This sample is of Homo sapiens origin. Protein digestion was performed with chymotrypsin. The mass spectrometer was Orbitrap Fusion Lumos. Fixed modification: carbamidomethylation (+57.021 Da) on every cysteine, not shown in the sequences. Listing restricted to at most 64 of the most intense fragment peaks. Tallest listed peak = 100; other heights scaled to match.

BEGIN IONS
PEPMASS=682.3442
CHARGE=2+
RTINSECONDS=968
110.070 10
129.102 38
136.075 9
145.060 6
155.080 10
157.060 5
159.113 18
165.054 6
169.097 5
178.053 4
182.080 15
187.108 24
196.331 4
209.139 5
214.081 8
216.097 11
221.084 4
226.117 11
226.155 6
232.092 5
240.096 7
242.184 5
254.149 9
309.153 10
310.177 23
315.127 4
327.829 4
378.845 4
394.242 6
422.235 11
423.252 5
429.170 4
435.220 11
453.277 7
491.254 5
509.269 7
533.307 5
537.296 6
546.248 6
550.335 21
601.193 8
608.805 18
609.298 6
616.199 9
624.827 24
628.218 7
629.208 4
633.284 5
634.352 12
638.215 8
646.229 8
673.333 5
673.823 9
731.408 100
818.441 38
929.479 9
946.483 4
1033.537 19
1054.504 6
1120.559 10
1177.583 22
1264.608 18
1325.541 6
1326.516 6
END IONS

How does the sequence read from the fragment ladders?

Charge 2+ and m/z 682.3442 put the neutral mass of the precursor at 1362.674 Da.

y ions: C-terminus first, starting mass water plus a proton (19.018):
y1 182.080: +163.062 = Y
y2 310.177: +128.097 = K
y3 423.252: +113.075 = L/I
y4 537.296: +114.044 = N
y5 634.352: +97.056 = P
y6 731.408: +97.056 = P
y7 818.441: +87.033 = S
y8 946.483: +128.042 = Q
y10 1120.559: +174.076 = perhaps S + S
y11 1177.583: +57.024 = G
y12 1264.608: +87.025 = S
Subtracting the last y ion from MH+: 99.07 = V

Reading the b ions from the N-terminus, with a proton (1.007) as the start:
b2 187.108: +186.101 = possibly S + V
b ion 546.248: +359.140 = a gap of unknown composition
b ion 633.284: +87.036 = S
b ion 1054.504: +421.220 = a gap of unknown composition
Gap from the last b ion to MH+ - H2O: 291.17 = possibly K + Y

Reading, N- to C-terminus: VSG<gap 174.076>QSPPNLKY (unresolved stretches are given as masses). I and L are not distinguished.

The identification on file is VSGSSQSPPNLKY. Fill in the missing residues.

174.076: SS, 174.064 by calculation
Peptide mass: 1362.678 Da (calculated).

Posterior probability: 99%
Peak assignments:
136.075 Imm-Y
145.060 int. SG
159.113 a(2)
169.097 b(2)-H2O
182.080 y(1)
187.108 b(2)
214.081 int. SGS-H2O
216.097 int. SQ
226.117 b(3)-H2O
232.092 int. SGS
242.184 int. LK
309.153 int. PPN
310.177 y(2)
422.235 int. PPNL
423.252 y(3)
453.277 int. PNLK
537.296 y(4)
546.248 b(6)
550.335 int. PPNLK
633.284 b(7)
634.352 y(5)
673.333 parent-H2O(2+)
673.823 parent-NH3(2+)
731.408 y(6)
818.441 y(7)
929.479 y(8)-NH3
946.483 y(8)
1033.537 y(9)
1054.504 b(11)
1120.559 y(10)
1177.583 y(11)
1264.608 y(12)